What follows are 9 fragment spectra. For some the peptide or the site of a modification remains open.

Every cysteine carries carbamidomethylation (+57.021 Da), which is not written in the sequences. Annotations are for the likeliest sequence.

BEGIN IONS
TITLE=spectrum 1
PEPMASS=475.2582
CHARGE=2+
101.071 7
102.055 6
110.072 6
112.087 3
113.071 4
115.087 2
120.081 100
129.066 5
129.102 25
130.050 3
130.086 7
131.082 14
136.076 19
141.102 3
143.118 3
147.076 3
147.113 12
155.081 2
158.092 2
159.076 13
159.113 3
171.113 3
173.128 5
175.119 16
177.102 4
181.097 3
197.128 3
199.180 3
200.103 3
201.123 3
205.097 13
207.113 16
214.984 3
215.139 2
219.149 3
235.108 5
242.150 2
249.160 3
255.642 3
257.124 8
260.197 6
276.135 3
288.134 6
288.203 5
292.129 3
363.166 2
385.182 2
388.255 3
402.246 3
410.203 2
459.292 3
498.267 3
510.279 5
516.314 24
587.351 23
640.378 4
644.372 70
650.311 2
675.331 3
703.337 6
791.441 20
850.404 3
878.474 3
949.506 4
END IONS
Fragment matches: 101.071: Imm-Q, 120.081: Imm-F, 129.066: internal GA, 129.102: y1-H2O, 130.086: y1-NH3, 131.082: a2, 147.113: y1, 159.076: b2, 177.102: internal FG-CO, 200.103: internal AQ, 205.097: internal FG, 207.113: internal SF-CO, 235.108: internal SF, 242.150: internal QL, 257.124: internal GAQ, 260.197: y2, 276.135: internal FGA, 288.134: b3-H2O, 292.129: internal SFG, 363.166: b4, 388.255: y3, 459.292: y4, 516.314: y5, 587.351: y6, 644.372: y7, 791.441: y8, 878.474: y9, 949.506: prec
Ranking:
1) ASFGAGAQLK: confident
Modified residues: none; Elemental formula: C42H68N12O13; Monoisotopic mass: 948.5029 Da; Explained intensity: 73%

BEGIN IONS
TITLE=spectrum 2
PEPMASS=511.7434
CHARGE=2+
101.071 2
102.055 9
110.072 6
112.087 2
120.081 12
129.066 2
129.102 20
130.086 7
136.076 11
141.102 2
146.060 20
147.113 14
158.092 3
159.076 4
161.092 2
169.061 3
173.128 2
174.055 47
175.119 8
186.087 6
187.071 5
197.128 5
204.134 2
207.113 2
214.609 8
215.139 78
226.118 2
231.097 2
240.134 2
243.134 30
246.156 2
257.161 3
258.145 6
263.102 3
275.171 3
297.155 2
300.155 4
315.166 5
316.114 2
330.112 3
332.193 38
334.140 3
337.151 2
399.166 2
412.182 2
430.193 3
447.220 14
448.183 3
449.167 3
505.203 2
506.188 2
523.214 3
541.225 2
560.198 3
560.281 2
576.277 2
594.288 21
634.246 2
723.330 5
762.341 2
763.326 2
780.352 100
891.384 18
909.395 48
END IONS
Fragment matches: 101.071: Imm-Q, 102.055: Imm-E, 120.081: Imm-F, 129.102: y1-H2O, 130.086: y1-NH3, 147.113: y1, 158.092: internal GQ-CO, 159.076: internal EG-CO, 169.061: internal EG-H2O, 186.087: internal GQ, 187.071: internal EG, 215.139: a2, 243.134: b2, 257.161: y2-H2O, 258.145: y2-NH3, 263.102: internal FD, 275.171: y2, 300.155: b3, 315.166: y3-NH3, 316.114: internal EGE, 332.193: y3, 334.140: internal GEF, 430.193: y4-NH3, 447.220: y4, 448.183: internal FDGQ, 449.167: internal GEFD, 594.288: y5, 723.330: y6, 762.341: y7-H2O, 763.326: y7-NH3, 780.352: y7, 891.384: y8-H2O, 909.395: y8
Ranking:
1) IEGEFDGQK: confident
Modified residues: none; Elemental formula: C44H67N11O17; Monoisotopic mass: 1021.4716 Da; Explained intensity: 76%; Protein match: Uncharacterized protein LOC104236209 (LOC104236209, A0A1U7XPH9)

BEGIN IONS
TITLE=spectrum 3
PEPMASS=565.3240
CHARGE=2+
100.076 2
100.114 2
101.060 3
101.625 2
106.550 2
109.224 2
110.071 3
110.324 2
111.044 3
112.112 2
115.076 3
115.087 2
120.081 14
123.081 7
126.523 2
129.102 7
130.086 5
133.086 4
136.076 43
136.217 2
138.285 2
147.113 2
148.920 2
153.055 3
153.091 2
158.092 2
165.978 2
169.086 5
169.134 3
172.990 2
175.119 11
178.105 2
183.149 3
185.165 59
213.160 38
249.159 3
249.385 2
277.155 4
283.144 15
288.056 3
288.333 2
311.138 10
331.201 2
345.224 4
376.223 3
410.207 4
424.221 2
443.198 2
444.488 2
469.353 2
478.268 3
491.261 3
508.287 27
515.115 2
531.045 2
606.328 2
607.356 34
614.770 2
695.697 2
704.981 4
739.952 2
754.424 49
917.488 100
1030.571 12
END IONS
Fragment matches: 120.081: Imm-F, 136.076: Imm-Y, 158.092: y1-NH3, 175.119: y1, 185.165: a2, 213.160: b2, 249.159: internal LY-CO, 277.155: internal LY, 283.144: internal YF-CO, 311.138: internal YF, 345.224: y3, 376.223: b3, 410.207: internal YFV, 424.221: internal LYF, 491.261: y4-NH3, 508.287: y4, 607.356: y5, 754.424: y6, 917.488: y7, 1030.571: y8
Ranking:
1) VLYFVYGLR: confident
Modified residues: none; Elemental formula: C57H84N12O12; Monoisotopic mass: 1128.6332 Da; Explained intensity: 80%

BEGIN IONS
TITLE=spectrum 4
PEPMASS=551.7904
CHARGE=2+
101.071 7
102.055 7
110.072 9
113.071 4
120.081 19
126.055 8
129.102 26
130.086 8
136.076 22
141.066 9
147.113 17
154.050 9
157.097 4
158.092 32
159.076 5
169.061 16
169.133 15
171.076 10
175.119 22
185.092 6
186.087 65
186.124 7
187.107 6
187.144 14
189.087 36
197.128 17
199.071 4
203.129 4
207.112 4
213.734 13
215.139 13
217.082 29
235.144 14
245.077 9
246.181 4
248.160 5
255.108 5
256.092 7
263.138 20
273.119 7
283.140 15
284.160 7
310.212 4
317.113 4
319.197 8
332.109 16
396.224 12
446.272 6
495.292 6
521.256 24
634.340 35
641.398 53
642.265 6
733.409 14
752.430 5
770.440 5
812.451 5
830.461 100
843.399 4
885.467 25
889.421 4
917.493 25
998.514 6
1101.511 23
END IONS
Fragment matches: 129.102: y1-H2O, 130.086: y1-NH3, 147.113: y1, 158.092: a2, 169.061: b2-NH3, 186.087: b2, 248.160: y2, 255.108: b3-H2O, 256.092: b3-NH3, 273.119: b3, 284.160: internal SPV, 310.212: internal PVI, 319.197: y3, 521.256: y5, 634.340: y6, 733.409: y7, 812.451: y8-H2O, 830.461: y8, 917.493: y9
Ranking:
1) NASPVISDATK: confident
Modified residues: none; Elemental formula: C46H79N13O18; Monoisotopic mass: 1101.5666 Da; Explained intensity: 43%

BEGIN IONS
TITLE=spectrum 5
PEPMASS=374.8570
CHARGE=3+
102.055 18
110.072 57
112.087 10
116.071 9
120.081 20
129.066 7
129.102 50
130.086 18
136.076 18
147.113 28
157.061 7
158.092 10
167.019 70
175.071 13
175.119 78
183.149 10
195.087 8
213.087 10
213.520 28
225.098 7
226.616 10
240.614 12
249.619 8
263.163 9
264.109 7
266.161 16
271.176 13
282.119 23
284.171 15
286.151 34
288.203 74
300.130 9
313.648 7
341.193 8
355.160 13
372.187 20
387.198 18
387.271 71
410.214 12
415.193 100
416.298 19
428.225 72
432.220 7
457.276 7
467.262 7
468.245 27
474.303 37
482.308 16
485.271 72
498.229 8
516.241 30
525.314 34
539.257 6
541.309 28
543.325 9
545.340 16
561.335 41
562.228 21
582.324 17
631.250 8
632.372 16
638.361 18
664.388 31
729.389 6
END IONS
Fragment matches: 102.055: Imm-E, 112.087: Imm-R-NH3, 158.092: y1-NH3, 175.119: y1, 271.176: y2-NH3, 286.151: b2, 288.203: y2, 387.198: a3, 387.271: y3, 415.193: b3, 457.276: y4-NH3, 474.303: y4, 498.229: b4-CH4SO, 543.325: y5-H2O, 561.335: y5, 562.228: b4, 631.250: b5-H2O
Ranking:
1) REEM(+15.99)SSVLR: confident
Modified residues: oxidation on M4; Elemental formula: C44H79N15O17S; Monoisotopic mass: 1121.5499 Da; Explained intensity: 37%

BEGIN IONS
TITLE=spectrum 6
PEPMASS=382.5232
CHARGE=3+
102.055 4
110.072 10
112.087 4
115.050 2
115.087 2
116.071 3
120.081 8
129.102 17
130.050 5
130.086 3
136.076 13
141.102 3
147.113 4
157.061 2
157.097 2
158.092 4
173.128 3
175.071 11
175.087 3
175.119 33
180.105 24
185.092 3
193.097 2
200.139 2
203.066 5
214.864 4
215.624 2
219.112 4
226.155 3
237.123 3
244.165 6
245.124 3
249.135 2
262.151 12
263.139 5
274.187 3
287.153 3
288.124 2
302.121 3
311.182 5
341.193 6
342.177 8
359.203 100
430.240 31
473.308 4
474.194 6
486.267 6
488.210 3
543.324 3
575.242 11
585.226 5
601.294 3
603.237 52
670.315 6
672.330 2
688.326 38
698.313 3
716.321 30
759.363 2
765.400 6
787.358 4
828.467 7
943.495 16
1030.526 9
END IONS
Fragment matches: 102.055: Imm-E, 112.087: Imm-R-NH3, 157.097: internal PS-CO, 158.092: y1-NH3, 175.071: a2, 175.119: y1, 180.105: y3++, 185.092: internal PS, 203.066: b2, 215.624: y4++, 245.124: y2-NH3, 262.151: y2, 302.121: b5++, 341.193: y3-H2O, 342.177: y3-NH3, 359.203: y3, 430.240: y4, 474.194: b4, 488.210: internal SDRE, 543.324: y5, 575.242: a5, 585.226: b5-H2O, 603.237: b5, 688.326: a6, 698.313: b6-H2O, 716.321: b6, 759.363: a7, 787.358: b7, 828.467: y7, 943.495: y8, 1030.526: y9
Ranking:
1) DSDREIAPSR: confident
Modified residues: none; Elemental formula: C45H76N16O19; Monoisotopic mass: 1144.5473 Da; Explained intensity: 75%

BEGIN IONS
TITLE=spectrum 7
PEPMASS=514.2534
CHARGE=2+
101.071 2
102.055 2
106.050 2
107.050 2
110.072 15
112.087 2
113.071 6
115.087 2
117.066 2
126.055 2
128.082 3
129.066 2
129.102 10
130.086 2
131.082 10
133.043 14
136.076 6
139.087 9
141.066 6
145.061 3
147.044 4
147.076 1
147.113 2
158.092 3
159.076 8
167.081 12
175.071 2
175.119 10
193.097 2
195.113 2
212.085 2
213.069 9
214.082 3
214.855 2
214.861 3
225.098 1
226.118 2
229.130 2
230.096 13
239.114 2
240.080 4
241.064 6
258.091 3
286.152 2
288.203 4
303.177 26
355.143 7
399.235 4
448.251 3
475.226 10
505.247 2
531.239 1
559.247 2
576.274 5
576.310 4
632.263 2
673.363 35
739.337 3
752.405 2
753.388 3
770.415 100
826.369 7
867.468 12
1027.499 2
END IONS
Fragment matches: 101.071: Imm-Q, 112.087: Imm-R-NH3, 133.043: a1, 158.092: y1-NH3, 175.119: y1, 195.113: internal PP, 226.118: internal PQ, 229.130: y2-NH3, 230.096: a2, 240.080: b2-H2O, 258.091: b2, 355.143: b3, 448.251: y4, 505.247: prec-H2O++, 576.310: y5, 673.363: y6, 752.405: y7-H2O, 753.388: y7-NH3, 770.415: y7, 867.468: y8, 1027.499: prec
Ranking:
1) CPPPQTTAR: confident
Modified residues: only the fixed ones; Elemental formula: C42H70N14O14S; Monoisotopic mass: 1026.4917 Da; Explained intensity: 52%

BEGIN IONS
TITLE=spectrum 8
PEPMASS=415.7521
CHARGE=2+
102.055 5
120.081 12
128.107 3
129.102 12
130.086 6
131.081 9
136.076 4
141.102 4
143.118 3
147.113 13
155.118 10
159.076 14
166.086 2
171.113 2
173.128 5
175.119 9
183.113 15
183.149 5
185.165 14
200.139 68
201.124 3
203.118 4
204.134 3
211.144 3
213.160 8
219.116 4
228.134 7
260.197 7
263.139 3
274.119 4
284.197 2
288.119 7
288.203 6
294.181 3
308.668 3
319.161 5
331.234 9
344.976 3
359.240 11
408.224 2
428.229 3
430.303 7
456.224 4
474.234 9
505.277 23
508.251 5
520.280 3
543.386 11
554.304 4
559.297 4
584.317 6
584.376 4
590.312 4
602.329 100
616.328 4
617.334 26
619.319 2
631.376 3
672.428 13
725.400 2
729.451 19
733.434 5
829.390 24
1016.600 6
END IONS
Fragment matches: 102.055: Imm-E, 129.102: y1-H2O, 130.086: y1-NH3, 131.081: a2, 147.113: y1, 159.076: b2, 260.197: y2, 288.119: b3, 331.234: y3, 430.303: y4, 543.386: y5, 672.428: y6, 729.451: y7
Ranking:
1) TGEIVALK: tentative
2) TGEIVAIK: tentative
These differ only by I and L, which have the same mass.

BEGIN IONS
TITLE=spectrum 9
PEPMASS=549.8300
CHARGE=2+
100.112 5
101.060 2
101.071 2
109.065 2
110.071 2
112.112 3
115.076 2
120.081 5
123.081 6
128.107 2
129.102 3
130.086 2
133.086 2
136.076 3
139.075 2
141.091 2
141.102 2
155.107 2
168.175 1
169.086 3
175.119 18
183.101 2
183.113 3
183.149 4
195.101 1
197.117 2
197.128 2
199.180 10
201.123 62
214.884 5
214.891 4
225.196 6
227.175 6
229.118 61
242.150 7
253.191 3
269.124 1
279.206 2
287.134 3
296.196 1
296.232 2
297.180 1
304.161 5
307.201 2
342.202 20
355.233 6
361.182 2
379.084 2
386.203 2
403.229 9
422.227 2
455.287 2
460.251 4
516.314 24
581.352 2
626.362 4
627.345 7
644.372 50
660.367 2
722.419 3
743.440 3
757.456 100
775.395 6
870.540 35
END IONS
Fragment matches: 101.071: Imm-Q, 175.119: y1, 199.180: internal LI-CO, 201.123: a2, 227.175: internal LI, 229.118: b2, 242.150: internal LQ, 287.134: y2-NH3, 304.161: y2, 342.202: b3, 355.233: internal ILQ, 386.203: y3-NH3, 403.229: y3, 455.287: b4, 516.314: y4, 626.362: y5-H2O, 627.345: y5-NH3, 644.372: y5, 757.456: y6, 870.540: y7
Ranking:
1) DLILQLVER: confident
Modified residues: none; Elemental formula: C49H87N13O15; Monoisotopic mass: 1097.6445 Da; Explained intensity: 79%; Protein match: Uncharacterized protein LOC107791788 isoform X1 (LOC107791788, A0A1S3ZY94)

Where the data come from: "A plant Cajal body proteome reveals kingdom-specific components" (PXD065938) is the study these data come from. Sample species: Nicotiana benthamiana. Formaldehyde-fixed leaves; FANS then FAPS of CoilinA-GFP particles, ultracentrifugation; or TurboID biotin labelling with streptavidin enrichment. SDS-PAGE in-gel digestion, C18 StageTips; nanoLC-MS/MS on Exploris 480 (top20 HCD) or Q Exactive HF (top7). Digestion protease: trypsin. The software merged each recognised isotope cluster into one peak at charge 1.